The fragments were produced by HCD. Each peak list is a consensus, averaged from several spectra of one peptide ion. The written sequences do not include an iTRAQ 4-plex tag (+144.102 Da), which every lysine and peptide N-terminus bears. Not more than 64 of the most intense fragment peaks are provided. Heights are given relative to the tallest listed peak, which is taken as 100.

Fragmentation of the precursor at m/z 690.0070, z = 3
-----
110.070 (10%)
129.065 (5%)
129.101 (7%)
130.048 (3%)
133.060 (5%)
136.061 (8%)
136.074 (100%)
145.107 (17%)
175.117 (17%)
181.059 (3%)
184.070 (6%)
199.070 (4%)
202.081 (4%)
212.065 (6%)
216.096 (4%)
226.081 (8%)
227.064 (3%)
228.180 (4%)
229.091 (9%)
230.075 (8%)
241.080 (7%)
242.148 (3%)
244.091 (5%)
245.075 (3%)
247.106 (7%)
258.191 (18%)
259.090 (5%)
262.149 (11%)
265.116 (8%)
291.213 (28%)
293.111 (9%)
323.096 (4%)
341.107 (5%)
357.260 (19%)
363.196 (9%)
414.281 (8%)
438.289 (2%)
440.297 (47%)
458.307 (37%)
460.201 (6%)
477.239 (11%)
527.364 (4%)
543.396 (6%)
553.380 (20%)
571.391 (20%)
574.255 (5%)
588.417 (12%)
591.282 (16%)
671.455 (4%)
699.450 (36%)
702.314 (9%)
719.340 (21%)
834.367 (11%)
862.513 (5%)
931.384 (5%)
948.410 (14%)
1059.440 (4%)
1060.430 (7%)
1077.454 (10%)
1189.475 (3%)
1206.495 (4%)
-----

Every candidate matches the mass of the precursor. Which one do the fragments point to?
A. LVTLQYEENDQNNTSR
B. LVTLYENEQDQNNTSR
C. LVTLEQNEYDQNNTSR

Option A.

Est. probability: 0.99
Identified fragments: 136.074 = imm. Y | 145.107 = cleaved tag | 175.117 = y1 | 202.081 = ND-CO internal | 216.096 = NT internal | 226.081 = EN-H2O internal | 229.091 = NN internal | 230.075 = ND internal | 241.080 = EE-H2O internal | 242.148 = LQ internal | 244.091 = EN internal | 258.191 = b1 | 259.090 = EE internal | 262.149 = y2 | 265.116 = YE-CO internal | 293.111 = YE internal | 357.260 = b2 | 363.196 = y3 | 440.297 = b3-H2O | 458.307 = b3 | 477.239 = y4 | 543.396 = a4 | 553.380 = b4-H2O | 571.391 = b4 | 574.255 = y5-NH3 | 591.282 = y5 | 671.455 = a5 | 699.450 = b5 | 702.314 = y6-NH3 | 719.340 = y6 | 834.367 = y7 | 862.513 = b6 | 931.384 = y8-NH3 | 948.410 = y8 | 1059.440 = y9-H2O | 1060.430 = y9-NH3 | 1077.454 = y9 | 1189.475 = y10-NH3 | 1206.495 = y10